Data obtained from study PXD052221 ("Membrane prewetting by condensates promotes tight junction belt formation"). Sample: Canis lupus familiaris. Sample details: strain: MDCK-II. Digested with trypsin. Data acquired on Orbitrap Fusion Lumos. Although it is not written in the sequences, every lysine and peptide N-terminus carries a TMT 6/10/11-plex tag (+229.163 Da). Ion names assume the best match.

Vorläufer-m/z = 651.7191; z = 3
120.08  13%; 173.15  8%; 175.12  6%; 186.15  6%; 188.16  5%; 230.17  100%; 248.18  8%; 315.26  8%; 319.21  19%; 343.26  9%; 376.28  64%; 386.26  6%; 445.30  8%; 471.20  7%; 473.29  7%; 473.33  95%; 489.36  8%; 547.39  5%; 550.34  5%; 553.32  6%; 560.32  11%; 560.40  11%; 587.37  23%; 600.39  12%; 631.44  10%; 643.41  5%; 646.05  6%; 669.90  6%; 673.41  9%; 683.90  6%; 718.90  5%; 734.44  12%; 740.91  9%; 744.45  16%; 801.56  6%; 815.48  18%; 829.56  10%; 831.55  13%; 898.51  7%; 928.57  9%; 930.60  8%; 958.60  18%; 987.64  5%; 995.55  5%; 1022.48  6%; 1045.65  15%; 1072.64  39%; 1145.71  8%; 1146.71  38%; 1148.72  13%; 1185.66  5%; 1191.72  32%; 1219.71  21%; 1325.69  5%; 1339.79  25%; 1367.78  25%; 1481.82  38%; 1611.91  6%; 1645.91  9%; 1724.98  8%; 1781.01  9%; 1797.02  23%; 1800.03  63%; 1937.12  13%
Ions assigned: y1+ (376.28), y2+ (473.33), y3+ (587.37), y4+ (734.44), y6+ (995.55), b1+ (343.26), b3+ (829.56), b4+ (958.60), b5+ (1072.64), b6+ (1219.71), b7++ (683.90), b8++ (740.91), a1+ (315.26), a3+ (801.56), a4+ (930.60), a6+ (1191.72), precursor-NH3+++ (646.05), immonium F (120.08), tag ion (230.17)
Call: LKEENFFNPK
Match confidence: 0.99
PTMs: only the fixed ones; Chemical formula: C83[13C]12H148N17[15N]3O23; Share of listed intensity explained: 47%; Backbone bonds with an ion: 8 of 9; Residues whose order the peaks leave open: K2-E3